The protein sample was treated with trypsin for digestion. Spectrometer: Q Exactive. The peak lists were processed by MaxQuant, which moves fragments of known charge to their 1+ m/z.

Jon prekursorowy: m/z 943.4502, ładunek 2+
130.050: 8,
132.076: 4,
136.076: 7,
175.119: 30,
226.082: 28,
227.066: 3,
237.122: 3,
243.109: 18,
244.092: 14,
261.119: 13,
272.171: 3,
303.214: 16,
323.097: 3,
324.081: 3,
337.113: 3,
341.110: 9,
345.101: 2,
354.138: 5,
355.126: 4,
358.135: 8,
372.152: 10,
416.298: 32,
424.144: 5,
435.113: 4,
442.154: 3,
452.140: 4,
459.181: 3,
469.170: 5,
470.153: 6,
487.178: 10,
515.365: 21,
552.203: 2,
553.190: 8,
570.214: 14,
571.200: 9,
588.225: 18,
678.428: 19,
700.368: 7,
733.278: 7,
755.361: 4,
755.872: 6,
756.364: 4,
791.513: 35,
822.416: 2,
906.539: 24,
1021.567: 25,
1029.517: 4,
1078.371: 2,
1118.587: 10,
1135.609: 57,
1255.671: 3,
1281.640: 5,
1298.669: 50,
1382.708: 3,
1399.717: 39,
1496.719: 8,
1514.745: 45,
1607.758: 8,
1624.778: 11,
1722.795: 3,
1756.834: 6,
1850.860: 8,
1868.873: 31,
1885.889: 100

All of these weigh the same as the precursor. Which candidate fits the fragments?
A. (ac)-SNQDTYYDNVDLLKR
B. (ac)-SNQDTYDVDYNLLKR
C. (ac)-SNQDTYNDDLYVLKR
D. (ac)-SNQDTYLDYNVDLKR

(ac)-SNQDTYNDDLYVLKR, listed as C.

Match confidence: 0.99
Matched peaks: 130.050 is b1 | 136.076 is immonium Y | 175.119 is y1 | 226.082 is b2-H2O | 227.066 is b2-NH3 | 243.109 is int NQ | 244.092 is b2 | 303.214 is y2 | 345.101 is int NDD | 354.138 is b3-H2O | 355.126 is b3-NH3 | 358.135 is int NQD | 372.152 is b3 | 416.298 is y3 | 459.181 is a4 | 469.170 is b4-H2O | 470.153 is b4-NH3 | 487.178 is b4 | 515.365 is y4 | 570.214 is b5-H2O | 571.200 is b5-NH3 | 588.225 is b5 | 678.428 is y5 | 700.368 is y11 2+ | 733.278 is b6-H2O | 791.513 is y6 | 906.539 is y7 | 1021.567 is y8 | 1118.587 is y9-NH3 | 1135.609 is y9 | 1281.640 is y10-NH3 | 1298.669 is y10 | 1399.717 is y11 | 1514.745 is y12 | 1756.834 is y14 | 1885.889 is parent